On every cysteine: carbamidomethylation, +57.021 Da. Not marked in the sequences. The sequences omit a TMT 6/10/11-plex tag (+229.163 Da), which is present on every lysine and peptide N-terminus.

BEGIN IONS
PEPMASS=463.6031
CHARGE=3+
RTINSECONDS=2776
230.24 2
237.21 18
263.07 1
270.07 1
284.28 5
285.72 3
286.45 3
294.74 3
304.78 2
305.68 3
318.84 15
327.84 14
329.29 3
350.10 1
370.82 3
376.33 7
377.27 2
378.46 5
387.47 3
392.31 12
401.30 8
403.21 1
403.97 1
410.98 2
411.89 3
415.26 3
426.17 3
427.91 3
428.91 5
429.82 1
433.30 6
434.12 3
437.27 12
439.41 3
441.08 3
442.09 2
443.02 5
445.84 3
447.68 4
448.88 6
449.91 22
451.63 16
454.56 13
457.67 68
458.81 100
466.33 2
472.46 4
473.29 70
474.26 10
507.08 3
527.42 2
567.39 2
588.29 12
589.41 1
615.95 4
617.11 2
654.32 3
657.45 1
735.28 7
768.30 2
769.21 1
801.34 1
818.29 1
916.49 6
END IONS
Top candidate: VHTSFDPK
Match probability: 99%
Other possibilities: n/a
PTMs: only the fixed ones | Elemental formula: C58[13C]8H103N13[15N]2O17 | Share of listed intensity explained: 71% | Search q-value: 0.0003 | Source protein: Serine/threonine-protein kinase PAK 6 (Pak6, Q3ULB5) | Residues: 22-29 | Species: Mus musculus | Observed mass: 1387.787 Da
Peak assignments:
- y1, 376.33
- y2, 473.29
- y2++, 237.21
- y3, 588.29
- y3++, 294.74
- y5++, 411.89
- b1, 329.29
- b2, 466.33
- b4, 654.32
- b4++, 327.84
- b5++, 401.30
- b6, 916.49
- b6++, 458.81
- b4-H2O++, 318.84
- b5-H2O++, 392.31
- b6-H2O++, 449.91
- prec-H2O+++, 457.67
- y1 iso1, 377.27
- y2 iso1, 474.26
- y3 iso1, 589.41

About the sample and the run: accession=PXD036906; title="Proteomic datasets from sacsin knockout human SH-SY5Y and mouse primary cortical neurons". Organism(s): Mus musculus. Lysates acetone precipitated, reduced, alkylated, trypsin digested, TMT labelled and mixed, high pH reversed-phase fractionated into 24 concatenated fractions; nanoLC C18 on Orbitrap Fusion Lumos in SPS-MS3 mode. The proteins were cleaved with trypsin. Precursors were fragmented using CID. Fragment m/z values are accurate only to about 0.5.